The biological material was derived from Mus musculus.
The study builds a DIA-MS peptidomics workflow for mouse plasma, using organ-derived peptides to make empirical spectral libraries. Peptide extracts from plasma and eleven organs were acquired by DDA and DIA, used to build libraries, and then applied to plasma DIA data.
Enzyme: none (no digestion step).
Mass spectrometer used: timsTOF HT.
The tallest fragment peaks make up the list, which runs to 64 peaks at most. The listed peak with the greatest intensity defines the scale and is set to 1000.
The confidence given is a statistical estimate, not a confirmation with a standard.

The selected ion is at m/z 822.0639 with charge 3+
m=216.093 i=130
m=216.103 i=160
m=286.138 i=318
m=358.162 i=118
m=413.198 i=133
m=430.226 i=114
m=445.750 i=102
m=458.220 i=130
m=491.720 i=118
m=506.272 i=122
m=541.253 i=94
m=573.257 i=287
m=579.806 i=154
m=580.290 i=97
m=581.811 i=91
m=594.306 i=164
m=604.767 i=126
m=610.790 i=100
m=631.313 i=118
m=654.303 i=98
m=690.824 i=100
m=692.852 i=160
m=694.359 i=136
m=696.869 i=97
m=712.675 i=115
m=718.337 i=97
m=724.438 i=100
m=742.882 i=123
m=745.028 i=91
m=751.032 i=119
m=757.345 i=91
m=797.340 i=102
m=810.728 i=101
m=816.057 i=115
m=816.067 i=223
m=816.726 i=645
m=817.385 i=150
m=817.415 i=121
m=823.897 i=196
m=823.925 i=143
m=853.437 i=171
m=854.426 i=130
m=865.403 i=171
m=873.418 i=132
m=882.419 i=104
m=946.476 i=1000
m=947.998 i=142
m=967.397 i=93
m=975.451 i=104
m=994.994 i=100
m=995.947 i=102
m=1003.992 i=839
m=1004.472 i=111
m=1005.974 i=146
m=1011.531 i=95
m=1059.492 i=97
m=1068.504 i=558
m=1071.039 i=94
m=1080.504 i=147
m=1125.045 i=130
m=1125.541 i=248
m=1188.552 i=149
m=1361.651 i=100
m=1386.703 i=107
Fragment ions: int IED = 358.162 | b4 = 458.220 | y10(2+) = 506.272 | b5 = 573.257 | y11(2+) = 579.806 | y13(2+) = 692.852 | y20(3+) = 712.675 | b13-H2O(2+) = 718.337 | b7 = 757.345 | prec-H2O(3+) = 816.067 | y16(2+) = 854.426 | y18(2+) = 946.476 | y19-H2O(2+) = 994.994 | y19(2+) = 1003.992 | y10 = 1011.531 | b20(2+) = 1059.492 | y20(2+) = 1068.504 | b10 = 1080.504 | y21(2+) = 1125.045 | y21(2+)+i = 1125.541
Sequences that fit: {"TNIEDPSSHVPEFSSSSKTSTVK": 0.90}
Modifications: none
Error: -2.7 ppm
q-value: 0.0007
Neutral mass: 2463.170 Da